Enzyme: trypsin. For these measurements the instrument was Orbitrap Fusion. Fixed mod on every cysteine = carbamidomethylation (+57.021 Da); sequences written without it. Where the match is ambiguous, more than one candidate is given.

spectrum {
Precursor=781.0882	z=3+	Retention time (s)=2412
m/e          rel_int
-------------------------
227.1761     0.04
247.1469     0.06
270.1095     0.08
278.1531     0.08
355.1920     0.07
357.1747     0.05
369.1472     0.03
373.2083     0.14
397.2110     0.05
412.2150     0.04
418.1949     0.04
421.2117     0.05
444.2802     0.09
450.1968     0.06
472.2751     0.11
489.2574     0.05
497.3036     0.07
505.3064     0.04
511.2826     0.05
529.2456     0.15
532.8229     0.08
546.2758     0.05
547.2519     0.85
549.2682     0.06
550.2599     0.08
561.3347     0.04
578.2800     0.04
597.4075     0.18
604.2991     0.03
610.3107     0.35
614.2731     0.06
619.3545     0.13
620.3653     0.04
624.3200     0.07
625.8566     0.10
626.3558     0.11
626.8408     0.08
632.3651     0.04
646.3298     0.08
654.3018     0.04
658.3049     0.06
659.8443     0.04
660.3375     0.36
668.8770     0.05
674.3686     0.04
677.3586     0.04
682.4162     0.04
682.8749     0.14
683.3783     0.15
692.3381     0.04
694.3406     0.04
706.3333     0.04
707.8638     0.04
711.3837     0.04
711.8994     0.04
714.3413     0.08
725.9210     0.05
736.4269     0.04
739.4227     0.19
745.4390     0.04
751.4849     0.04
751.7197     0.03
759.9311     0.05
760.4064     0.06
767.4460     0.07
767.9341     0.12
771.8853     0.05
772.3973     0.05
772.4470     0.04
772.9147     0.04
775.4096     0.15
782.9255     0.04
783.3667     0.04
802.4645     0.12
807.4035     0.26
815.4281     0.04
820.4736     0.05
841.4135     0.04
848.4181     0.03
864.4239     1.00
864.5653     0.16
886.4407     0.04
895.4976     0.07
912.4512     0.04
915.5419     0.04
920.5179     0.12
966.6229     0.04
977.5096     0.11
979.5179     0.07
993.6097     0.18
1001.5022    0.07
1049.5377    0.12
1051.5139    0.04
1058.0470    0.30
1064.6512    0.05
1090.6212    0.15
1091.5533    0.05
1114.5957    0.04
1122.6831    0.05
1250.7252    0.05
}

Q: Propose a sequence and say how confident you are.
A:
1. IILTRPAVEAGENLGFLPGDMK 99%

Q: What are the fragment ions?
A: {"y8": 864.4239, "y5": 547.2519, "y6": 660.3375, "y20^2+": 1058.0470, "y7": 807.4035, "b14^2+": 739.4227, "b5": 597.4075, "b9": 993.6097, "b8": 864.5653, "b13^2+ isotope": 683.3783, "y5-H2O": 529.2456, "precursor-NH3^3+": 775.4096, "b13^2+": 682.8749, "y20-NH3^2+": 1049.5377, "b15^2+": 767.9341, "y9": 977.5096, "b12^2+ isotope": 626.3558, "b12^2+": 625.8566, "y2": 278.1531, "int(PGD)": 270.1095, "b10^2+": 532.8229, "y19^2+": 1001.5022, "b9^2+": 497.3036, "y4": 450.1968, "y9^2+": 489.2574, "b10": 1064.6512, "y10": 1091.5533, "b12": 1250.7252, "y10^2+": 546.2758, "int(ENL)": 357.1747, "y21^2+": 1114.5957, "b11^2+": 561.3347, "b2": 227.1761, "b13-NH3^2+": 674.3686}